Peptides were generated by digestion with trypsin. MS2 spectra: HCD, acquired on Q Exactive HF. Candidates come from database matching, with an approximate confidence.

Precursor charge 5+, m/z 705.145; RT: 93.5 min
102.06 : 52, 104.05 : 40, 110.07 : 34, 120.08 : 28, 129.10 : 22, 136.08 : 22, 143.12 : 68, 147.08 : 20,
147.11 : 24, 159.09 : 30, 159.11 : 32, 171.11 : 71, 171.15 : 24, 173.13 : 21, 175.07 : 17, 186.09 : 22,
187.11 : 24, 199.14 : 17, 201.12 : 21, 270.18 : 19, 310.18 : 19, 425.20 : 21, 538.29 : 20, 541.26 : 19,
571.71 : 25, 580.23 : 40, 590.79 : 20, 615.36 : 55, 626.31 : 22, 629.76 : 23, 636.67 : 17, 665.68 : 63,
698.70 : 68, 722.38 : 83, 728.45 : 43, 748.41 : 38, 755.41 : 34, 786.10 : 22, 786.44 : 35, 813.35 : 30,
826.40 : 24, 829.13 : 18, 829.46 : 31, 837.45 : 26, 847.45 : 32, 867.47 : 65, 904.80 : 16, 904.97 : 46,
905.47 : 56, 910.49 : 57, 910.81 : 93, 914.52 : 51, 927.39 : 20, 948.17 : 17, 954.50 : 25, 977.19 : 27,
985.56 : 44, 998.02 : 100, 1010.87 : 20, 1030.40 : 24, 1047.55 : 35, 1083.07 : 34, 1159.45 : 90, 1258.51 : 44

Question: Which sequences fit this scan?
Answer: ANEFHDVNCEVVAVSVDSHFSHLAWINTPRK
Est. probability: 0.99

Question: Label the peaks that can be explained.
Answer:
Imm-E	102.06
Imm-H	110.07
Imm-F	120.08
y1-H2O	129.10
internal-VA-CO	143.12
y1	147.11
Imm-W	159.09
internal-VS-CO	159.11
internal-VA	171.11
internal-VV-CO	171.15
b2	186.09
internal-VS	187.11
internal-VV	199.14
internal-VVA	270.18
b10-NH3++	571.71
b10++	580.23
y5	615.36
b11++	629.76
y16+++	636.67
y17+++	665.68
y18+++	698.70
y19+++	722.38
y6	728.45
y20+++	755.41
b7	813.35
y14++	847.45
y15++	904.97
y15++ M+1	905.47
y7	914.52
b8	927.39
y16++	954.50
y8	985.56
y17++	998.02
b9	1030.40
y18++	1047.55
y19++	1083.07
b10	1159.45
b11	1258.51